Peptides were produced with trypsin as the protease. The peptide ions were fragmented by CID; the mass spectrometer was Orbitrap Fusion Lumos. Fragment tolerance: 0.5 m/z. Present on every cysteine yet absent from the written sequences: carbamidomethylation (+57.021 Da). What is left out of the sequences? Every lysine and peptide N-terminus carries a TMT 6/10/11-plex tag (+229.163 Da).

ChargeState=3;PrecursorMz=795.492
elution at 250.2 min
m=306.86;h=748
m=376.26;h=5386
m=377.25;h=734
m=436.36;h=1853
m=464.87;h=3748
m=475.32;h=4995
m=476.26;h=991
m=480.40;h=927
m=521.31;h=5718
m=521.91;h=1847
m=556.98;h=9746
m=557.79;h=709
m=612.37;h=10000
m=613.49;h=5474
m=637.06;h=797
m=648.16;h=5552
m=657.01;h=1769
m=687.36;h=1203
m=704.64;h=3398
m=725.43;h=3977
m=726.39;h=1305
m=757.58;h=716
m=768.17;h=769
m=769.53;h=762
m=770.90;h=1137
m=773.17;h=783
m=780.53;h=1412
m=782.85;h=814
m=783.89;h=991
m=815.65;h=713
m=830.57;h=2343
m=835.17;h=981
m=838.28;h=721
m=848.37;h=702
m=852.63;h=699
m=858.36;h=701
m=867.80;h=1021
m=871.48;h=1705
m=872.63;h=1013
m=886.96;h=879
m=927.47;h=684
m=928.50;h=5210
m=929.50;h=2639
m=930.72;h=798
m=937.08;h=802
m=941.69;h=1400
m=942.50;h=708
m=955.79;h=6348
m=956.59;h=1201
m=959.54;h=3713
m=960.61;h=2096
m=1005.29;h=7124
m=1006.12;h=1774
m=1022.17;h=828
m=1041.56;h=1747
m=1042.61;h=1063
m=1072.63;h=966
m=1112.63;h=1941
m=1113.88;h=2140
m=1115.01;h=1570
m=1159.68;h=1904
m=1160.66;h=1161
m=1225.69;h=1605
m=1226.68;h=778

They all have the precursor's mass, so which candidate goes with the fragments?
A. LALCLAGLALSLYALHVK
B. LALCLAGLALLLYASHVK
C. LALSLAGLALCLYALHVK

Answer: A

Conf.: 90%
Peaks accounted for:
* 612.37 = y3
* 556.98 = b9^2
* 1005.29 = b17^2
* 955.79 = b16^2
* 521.31 = b8^2
* 376.26 = y1
* 928.50 = b7
* 475.32 = y2
* 725.43 = y4
* 464.87 = b7^2
* 959.54 = y6
* 704.64 = b12-H2O^2
* 830.57 = b14^2
* 960.61 = y6 isotope
* 1112.63 = b9
* 1159.68 = y8
* 436.36 = b6^2
* 657.01 = b11^2
* 1041.56 = b8
* 871.48 = b6
* 1225.69 = b10
* 726.39 = y4 isotope
* 687.36 = b4
* 1160.66 = y8 isotope
* 1042.61 = b8 isotope
* 872.63 = b6 isotope
* 476.26 = y2 isotope
* 1072.63 = y7
* 480.40 = y6^2 or y11-H2O^3
* 886.96 = b15^2
* 637.06 = y9^2
* 1226.68 = b10 isotope
* 306.86 = y3^2
* 377.25 = y1 isotope
* 757.58 = y12^2